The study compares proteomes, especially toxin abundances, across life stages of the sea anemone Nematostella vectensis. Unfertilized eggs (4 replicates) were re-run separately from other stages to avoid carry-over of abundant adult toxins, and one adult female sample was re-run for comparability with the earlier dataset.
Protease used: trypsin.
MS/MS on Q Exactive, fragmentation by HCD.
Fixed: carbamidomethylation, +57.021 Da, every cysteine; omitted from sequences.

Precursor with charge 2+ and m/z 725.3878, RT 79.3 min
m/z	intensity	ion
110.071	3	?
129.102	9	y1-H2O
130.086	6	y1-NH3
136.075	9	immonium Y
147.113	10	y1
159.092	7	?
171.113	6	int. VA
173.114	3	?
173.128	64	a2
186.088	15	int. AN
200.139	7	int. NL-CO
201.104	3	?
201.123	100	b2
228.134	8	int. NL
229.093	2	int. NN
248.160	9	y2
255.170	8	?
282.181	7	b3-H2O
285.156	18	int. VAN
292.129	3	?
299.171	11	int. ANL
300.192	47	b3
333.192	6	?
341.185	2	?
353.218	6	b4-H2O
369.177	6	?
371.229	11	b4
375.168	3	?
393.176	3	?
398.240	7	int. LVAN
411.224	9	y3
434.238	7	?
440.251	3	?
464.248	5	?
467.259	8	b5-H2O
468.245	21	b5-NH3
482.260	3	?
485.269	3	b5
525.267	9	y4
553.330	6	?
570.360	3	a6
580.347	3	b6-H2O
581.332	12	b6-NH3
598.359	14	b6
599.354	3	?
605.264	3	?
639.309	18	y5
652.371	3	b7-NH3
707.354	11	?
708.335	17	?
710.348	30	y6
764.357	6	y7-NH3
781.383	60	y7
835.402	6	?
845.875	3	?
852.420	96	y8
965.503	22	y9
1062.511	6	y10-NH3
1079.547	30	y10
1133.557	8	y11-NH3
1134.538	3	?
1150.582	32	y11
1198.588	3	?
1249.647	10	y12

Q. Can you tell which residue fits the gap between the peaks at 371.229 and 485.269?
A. The gap amounts to 114.040; the matching residue is asparagine (N) at residue mass 114.043.

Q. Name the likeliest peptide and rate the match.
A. SLVANLAAANNYTK [0.99]

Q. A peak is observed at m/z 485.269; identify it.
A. Ion: b5. m/z: 485.269. Corresponds to the first 5 residues (SLVAN), charge 1+.

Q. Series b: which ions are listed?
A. b2, b3, b4, b5 and b6.

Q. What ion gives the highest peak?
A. m/z 201.123 represents b2, namely the first 2 residues (SL), charge 1+.